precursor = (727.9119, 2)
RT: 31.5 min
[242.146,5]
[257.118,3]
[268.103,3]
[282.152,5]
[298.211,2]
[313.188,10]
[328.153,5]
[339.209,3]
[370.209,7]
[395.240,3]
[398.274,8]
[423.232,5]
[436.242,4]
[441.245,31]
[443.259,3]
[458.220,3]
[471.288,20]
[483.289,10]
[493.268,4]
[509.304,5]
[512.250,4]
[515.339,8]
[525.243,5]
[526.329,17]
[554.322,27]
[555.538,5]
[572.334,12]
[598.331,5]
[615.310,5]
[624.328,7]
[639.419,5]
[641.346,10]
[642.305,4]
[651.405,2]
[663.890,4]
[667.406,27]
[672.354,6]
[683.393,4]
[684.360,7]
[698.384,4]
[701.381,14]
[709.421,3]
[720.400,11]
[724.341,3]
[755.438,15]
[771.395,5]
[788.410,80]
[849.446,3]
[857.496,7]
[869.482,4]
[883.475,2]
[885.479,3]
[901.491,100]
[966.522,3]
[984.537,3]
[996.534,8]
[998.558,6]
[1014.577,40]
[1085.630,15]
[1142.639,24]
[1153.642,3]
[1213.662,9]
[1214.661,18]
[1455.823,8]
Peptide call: GALAGAILSETPNIK
Est. probability: 99%
Formula: C64H111N17O21; Precursor mass error: -3.3 ppm; Explained intensity: 69%; Cleavages seen: 10 of 14; Protein: vesicle-fusing ATPase (PDIGIT_LOCUS11611, A0A9W4UKV2); Protein's organism: Periconia digitata; Order not fixed by the main ion series: G1-A2, P12-K15
Identified fragments:
[242.146,5] [b3]
[257.118,3] [n/a]
[268.103,3] [n/a]
[282.152,5] [n/a]
[298.211,2] [int AIL]
[313.188,10] [b4]
[328.153,5] [n/a]
[339.209,3] [n/a]
[370.209,7] [b5]
[395.240,3] [n/a]
[398.274,8] [n/a]
[423.232,5] [b6-H2O]
[436.242,4] [n/a]
[441.245,31] [b6]
[443.259,3] [n/a]
[458.220,3] [n/a]
[471.288,20] [y4]
[483.289,10] [n/a]
[493.268,4] [n/a]
[509.304,5] [n/a]
[512.250,4] [n/a]
[515.339,8] [n/a]
[525.243,5] [n/a]
[526.329,17] [a7]
[554.322,27] [b7]
[555.538,5] [n/a]
[572.334,12] [y5]
[598.331,5] [y12-H2O++]
[615.310,5] [n/a]
[624.328,7] [n/a]
[639.419,5] [a8]
[641.346,10] [n/a]
[642.305,4] [n/a]
[651.405,2] [n/a]
[663.890,4] [y13++]
[667.406,27] [b8]
[672.354,6] [n/a]
[683.393,4] [n/a]
[684.360,7] [y6-NH3]
[698.384,4] [n/a]
[701.381,14] [y6]
[709.421,3] [n/a]
[720.400,11] [n/a]
[724.341,3] [n/a]
[755.438,15] [n/a]
[771.395,5] [y7-NH3]
[788.410,80] [y7]
[849.446,3] [n/a]
[857.496,7] [n/a]
[869.482,4] [n/a]
[883.475,2] [b10]
[885.479,3] [n/a]
[901.491,100] [y8]
[966.522,3] [b11-H2O]
[984.537,3] [b11]
[996.534,8] [n/a]
[998.558,6] [n/a]
[1014.577,40] [y9]
[1085.630,15] [y10]
[1142.639,24] [y11]
[1153.642,3] [n/a]
[1213.662,9] [y12]
[1214.661,18] [n/a]
[1455.823,8] [n/a]

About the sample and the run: The sample under study is from Periconia digitata. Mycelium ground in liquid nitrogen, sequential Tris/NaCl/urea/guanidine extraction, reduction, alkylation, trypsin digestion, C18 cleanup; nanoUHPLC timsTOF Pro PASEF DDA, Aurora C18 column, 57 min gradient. Peptides were generated by digestion with trypsin. These spectra were measured on timsTOF Pro.